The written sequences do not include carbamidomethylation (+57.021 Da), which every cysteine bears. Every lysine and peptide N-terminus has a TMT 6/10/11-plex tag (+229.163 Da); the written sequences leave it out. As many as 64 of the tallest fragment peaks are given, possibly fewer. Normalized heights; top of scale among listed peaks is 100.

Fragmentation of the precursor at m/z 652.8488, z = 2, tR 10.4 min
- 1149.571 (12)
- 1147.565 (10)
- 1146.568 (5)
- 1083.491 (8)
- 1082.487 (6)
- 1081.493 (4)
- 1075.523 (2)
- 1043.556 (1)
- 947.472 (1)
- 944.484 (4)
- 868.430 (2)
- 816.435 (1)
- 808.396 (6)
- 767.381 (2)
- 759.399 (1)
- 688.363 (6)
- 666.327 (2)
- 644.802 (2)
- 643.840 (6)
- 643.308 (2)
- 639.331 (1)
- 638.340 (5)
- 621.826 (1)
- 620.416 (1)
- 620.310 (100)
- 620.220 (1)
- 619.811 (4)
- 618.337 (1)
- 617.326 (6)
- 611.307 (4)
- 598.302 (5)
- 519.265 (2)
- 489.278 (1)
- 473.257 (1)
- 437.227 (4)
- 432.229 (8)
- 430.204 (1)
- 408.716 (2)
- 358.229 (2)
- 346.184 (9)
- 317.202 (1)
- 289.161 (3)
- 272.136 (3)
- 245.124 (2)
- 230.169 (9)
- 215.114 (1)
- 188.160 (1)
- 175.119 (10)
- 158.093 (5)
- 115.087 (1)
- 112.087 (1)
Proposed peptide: GAMQAAGGAVSR
Confidence: 99%
Competing matches: n/a
Modified residues: only the fixed ones | Molecular formula: C50[13C]4H94N17[15N]O17S | Theoretical neutral mass: 1303.6870 Da | Error: -3.0 ppm | Bonds covered: 9 of 11 | Source protein: tRNA modification GTPase MnmE (mnmE, A0A3T1CEX5) | Location: 141-152 | Organism: Qipengyuania flava | Precursor neutral mass: 1303.683 Da | Stretches of unproven order: G1-A2, G8-A9
Interpreted peaks: 112.087 [imm R-NH3]; 158.093 [y1-NH3]; 175.119 [y1]; 230.169 [intact tag]; 245.124 [y2-NH3]; 358.229 [b2]; 408.716 [y9++]; 489.278 [b3]; 617.326 [b4]; 643.840 [prec-H2O++]; 688.363 [b5]; 759.399 [b6]; 816.435 [b7]; 944.484 [b9]; 947.472 [y10]; 1043.556 [b10]
Likely also present: SDSFTTM[Oxidation]GGR, charge 2, m/z 652.31; its peaks: 289.161 [y3]; 432.229 [b2]; 519.265 [b3]; 666.327 [b4]; 767.381 [b5]; 868.430 [b6]

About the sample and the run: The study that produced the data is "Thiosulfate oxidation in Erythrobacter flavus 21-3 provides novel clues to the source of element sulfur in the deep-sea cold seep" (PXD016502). The specimen is from Qipengyuania flava. Experimental condition: strain: 21-3; genome: CP032228; material: cells; genotype: wild type; medium: 2216E marine broth in artificial seawater. The protease used was trypsin. Which instrument and fragmentation? Q Exactive Plus and HCD.